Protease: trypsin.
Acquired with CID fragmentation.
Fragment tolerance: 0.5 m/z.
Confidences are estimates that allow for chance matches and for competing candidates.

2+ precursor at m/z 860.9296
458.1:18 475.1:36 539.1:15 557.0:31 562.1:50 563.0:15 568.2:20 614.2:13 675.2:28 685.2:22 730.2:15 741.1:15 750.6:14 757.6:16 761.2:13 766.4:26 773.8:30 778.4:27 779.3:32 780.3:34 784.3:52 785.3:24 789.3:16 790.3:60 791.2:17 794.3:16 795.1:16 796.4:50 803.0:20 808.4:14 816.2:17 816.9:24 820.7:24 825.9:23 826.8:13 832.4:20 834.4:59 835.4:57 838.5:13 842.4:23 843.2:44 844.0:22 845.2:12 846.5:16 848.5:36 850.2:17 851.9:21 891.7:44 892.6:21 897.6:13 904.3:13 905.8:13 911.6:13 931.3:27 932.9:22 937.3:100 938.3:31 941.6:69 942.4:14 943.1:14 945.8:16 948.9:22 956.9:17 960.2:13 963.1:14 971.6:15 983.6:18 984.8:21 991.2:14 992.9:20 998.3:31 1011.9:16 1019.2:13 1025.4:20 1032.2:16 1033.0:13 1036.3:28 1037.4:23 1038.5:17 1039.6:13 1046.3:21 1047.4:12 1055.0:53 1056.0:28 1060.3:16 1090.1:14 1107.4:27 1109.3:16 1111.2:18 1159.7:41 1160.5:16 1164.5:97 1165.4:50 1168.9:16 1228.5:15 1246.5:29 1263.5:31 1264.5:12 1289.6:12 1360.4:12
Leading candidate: VDTAAVGAVFDISNADR, probability 99%
Mods: none
Calculated mass: 1719.8428 Da
Error: +1.1 ppm
Intensity explained: 36%
Backbone bonds with an ion: 9 of 16
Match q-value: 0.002
Precursor neutral mass: 1719.845 Da
Cleavage: one end was not made by the enzyme
Peaks accounted for: y8 (937.3), y11 (1164.5), y7 (790.3), b9 (784.3), y11 isotope (1165.4), y5 (562.1), y4 (475.1), b6 (557.0), y12 (1263.5), y8 isotope (938.3), b13 (1246.5), y9 (1036.3), y6 (675.2), b10 (931.3), y10 (1107.4), b9 isotope (785.3), y9 isotope (1037.4), b8 (685.2), b11 (1046.3), p-H2O++ (851.9), b5 (458.1), y7 isotope (791.2), y5 isotope (563.0), b13-H2O (1228.5), b6-H2O (539.1), b7 (614.2), y12 isotope (1264.5), b11 isotope (1047.4)